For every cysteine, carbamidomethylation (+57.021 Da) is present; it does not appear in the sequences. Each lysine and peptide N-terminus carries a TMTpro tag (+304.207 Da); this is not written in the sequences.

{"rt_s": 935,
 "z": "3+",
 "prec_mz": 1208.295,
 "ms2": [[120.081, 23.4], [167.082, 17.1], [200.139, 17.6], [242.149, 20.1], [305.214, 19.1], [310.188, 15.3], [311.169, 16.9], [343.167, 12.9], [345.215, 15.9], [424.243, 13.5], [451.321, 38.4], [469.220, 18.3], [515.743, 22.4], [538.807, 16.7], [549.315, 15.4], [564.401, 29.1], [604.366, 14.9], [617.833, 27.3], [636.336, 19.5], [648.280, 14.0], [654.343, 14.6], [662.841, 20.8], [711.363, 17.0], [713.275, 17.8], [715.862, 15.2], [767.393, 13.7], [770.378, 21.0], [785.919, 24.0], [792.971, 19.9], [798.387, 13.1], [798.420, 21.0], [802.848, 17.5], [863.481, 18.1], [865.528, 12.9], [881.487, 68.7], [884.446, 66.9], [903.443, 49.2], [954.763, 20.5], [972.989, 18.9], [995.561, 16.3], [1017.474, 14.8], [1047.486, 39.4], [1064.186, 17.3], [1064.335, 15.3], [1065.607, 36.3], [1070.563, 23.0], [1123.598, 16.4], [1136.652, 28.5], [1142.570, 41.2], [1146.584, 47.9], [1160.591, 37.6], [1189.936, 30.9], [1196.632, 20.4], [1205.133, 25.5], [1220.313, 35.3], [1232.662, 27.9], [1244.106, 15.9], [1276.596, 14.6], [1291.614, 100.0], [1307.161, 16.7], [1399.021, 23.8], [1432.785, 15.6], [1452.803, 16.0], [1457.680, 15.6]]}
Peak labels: y1 451.321 | y2 564.401 | y5 881.487 | y7 1065.607 | y8 1136.652 | b6 903.443 | b8 1047.486 | b9 1160.591 | b10 1291.614 | y5-H2O 863.481 | y11-H2O 1432.785 | b4-H2O 711.363 | b5-H2O 798.387 | b9-H2O 1142.570 | b12-H2O 1457.680 | internal-VAA 242.149 | internal-PSLENL 654.343 | tag ion 305.214
Peptide call: SYSSSSGSLMPSLENLDLSQVAAISN[Deamidated]DLK (85%)
Formula: C143[13C]14H258N34[15N]4O56S | Calculated monoisotopic mass: 3621.8581 Da | Share of listed intensity explained: 39% | Source protein: Neurofilament light polypeptide (NEFL, P07196) | Position in protein: 56-84 | Taxon: Homo sapiens | Measured neutral mass: 3621.863 Da | Order not shown by the fragments: S1-S6, G7-S8, P11-V21, A23-I24, S25-D27

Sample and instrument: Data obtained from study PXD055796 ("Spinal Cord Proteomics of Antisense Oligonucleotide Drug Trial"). Sample organism: Homo sapiens. Recorded for this sample: run type: fraction series; material: spinal cord tissue; extract: high-pH reversed-phase peptide fraction; fraction: 25. Proteins were digested with trypsin. The spectra come from Orbitrap Astral, and fragmentation was by HCD.